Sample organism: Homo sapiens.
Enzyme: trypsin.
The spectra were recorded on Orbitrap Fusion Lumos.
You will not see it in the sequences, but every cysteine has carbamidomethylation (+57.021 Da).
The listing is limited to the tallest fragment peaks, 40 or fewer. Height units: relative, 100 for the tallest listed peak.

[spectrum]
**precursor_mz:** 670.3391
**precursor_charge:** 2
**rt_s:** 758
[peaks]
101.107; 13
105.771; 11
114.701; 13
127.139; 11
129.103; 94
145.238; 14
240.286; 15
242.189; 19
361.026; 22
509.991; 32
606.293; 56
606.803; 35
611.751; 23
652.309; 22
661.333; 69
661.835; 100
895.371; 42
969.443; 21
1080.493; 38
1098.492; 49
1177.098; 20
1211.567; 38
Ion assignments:
969.44  y8
1098.49  y9
1211.57  y10
606.29  y10^2+
242.19  b2
895.37  b7
1080.49  b9
129.10  y1-H2O
101.11  a1
661.33  p-H2O^2+
661.84  p-NH3^2+
Proposed peptide: KLEEEEDGKLK with a sodium ion in place of a proton (+21.982 Da); the site is not settled (0.90)
Protein: DNA topoisomerase 1 (TOP1, P11387)
Residues: 164-174
Organism: Homo sapiens
Precursor neutral mass: 1338.664 Da